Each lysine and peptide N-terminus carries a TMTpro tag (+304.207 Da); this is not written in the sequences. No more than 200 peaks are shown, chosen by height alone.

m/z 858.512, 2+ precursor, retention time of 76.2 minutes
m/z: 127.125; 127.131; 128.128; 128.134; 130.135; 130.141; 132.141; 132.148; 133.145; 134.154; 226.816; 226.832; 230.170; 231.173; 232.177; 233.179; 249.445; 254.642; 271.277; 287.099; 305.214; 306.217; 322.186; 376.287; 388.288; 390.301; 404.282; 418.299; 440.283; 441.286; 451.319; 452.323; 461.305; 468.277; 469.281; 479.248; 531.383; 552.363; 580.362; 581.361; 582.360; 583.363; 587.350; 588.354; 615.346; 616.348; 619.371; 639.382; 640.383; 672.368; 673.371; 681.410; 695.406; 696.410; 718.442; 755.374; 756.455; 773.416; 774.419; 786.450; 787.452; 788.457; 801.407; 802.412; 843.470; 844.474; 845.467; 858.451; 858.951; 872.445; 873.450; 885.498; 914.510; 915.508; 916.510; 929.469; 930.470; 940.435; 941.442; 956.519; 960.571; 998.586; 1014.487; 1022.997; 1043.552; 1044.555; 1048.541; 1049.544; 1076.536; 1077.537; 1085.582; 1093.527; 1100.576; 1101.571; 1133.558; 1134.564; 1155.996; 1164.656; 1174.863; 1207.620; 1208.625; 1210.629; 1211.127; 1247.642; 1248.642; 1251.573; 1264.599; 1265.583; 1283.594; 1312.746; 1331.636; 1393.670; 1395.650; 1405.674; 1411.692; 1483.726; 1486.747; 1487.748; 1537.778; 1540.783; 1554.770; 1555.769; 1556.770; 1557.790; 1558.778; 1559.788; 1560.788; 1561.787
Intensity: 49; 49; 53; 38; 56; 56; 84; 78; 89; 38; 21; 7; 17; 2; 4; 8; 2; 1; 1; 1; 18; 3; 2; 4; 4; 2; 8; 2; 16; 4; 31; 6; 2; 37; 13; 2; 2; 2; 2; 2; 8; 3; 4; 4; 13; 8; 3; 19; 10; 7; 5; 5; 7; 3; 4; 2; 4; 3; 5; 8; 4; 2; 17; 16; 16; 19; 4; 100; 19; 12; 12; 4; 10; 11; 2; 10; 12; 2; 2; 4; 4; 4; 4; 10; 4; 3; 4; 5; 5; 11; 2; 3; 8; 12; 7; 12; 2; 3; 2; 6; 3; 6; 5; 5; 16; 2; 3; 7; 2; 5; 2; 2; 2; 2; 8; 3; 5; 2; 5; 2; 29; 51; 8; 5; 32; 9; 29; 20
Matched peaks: 451.32 is y1 +K, 552.36 is y2 +T, 756.46 is y4 +GF, 885.50 is y5 +E, 998.59 is y6 +L, 1312.75 is y10, 404.28 is b1 +V, 461.31 is b2 +G, 619.37 is b4 +GT, 718.44 is b5 +V, 960.57 is b7 +LE, 1164.66 is b9 +GF, 376.29 is a1, 305.21 is cleaved tag, 127.13 is tag reporter, 127.13 is tag reporter, 128.13 is tag reporter, 128.13 is tag reporter, 130.14 is tag reporter, 130.14 is tag reporter, 132.14 is tag reporter, 132.15 is tag reporter, 133.15 is tag reporter, 134.15 is tag reporter, 306.22 is cleaved tag isotope, 452.32 is y1 isotope
Matches:
1. VGGTVLEGFTK (probable, 90%)
Explained intensity: 43% | Bonds covered: 8 of 10 | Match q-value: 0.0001 | Organism: Bdellovibrio bacteriovorus | Observed mass: 1715.009 Da | Order taken from the database: G3-T4, G8-F9
Another precursor seems to contribute: YFGEAGFGMK [z=2] - 582.36 is y2, 615.35 is b2, 639.38 is y3, 672.37 is b3, 786.45 is y4, 801.41 is b4, 843.47 is y5, 872.45 is b5, 914.51 is y6, 929.47 is b6, 1043.55 is y7, 1076.54 is b7, 1100.58 is y8, 1133.56 is b8, 1247.64 is y9, 1264.60 is b9

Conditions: The specimen is from Bdellovibrio bacteriovorus HD100. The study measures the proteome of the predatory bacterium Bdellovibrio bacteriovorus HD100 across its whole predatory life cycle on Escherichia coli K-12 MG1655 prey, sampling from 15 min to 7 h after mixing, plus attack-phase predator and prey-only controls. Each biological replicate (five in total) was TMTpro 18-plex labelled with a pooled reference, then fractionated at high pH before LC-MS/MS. The sample: strain: HD100 and K-12 MG1655; material: cell pellet; genotype: wild type; medium: Ca/HEPES buffer. The peptides result from digestion with trypsin. Mass spectrometer: Orbitrap Fusion Lumos.